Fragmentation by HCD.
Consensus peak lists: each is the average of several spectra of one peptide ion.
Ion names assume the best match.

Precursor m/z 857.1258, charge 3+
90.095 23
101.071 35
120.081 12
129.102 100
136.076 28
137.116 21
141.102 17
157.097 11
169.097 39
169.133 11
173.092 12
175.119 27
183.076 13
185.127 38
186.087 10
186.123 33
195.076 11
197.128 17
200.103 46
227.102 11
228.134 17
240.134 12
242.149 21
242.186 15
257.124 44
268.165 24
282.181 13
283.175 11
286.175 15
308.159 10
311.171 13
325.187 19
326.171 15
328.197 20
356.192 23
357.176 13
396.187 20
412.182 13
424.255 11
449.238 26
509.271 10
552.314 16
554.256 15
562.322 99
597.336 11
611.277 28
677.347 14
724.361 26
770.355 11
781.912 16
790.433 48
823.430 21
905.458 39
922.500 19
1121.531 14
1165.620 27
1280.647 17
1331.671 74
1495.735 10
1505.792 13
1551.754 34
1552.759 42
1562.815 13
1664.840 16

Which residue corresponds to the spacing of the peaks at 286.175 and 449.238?
The two peaks differ by 163.063; this matches tyrosine (Y), residue mass 163.063.

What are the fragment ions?
185.13 [y(1) +R(+10.01)], 286.18 [y(2) +T], 449.24 [y(3) +Y], 562.32 [y(4) +I], 677.35 [y(5) +D], 790.43 [y(6) +L], 905.46 [y(7) +D], 1121.53 [y(9) +TD], 1331.67 [y(11) +PI], 1551.75 [y(13) +GY], 1664.84 [y(14) +L], 200.10 [b(2) +AQ], 257.12 [b(3) +G], 356.19 [b(4) +V], 597.34 [b(6) +QL], 268.17 [y(2)-H2O], 183.08 [b(2)-NH3], 328.20 [a(4)], 129.10 [internal GV-CO], 157.10 [internal GV], 173.09 [internal TA], 186.09 [internal QG], 228.13 [internal VQ], 242.15 [internal QL], 101.07 [imm Q], 136.08 [imm Y], 1552.76 [y(13) isotope]

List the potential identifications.
AQGVQLTAK(+8.01)LGYPITDDLDIYTR(+10.01) 99%

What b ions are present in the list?
b2, b3, b4 and b6.

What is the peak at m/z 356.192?
The ion observed at m/z 356.192 is b(4). It represents the first 4 residues (AQGV), charge 1+.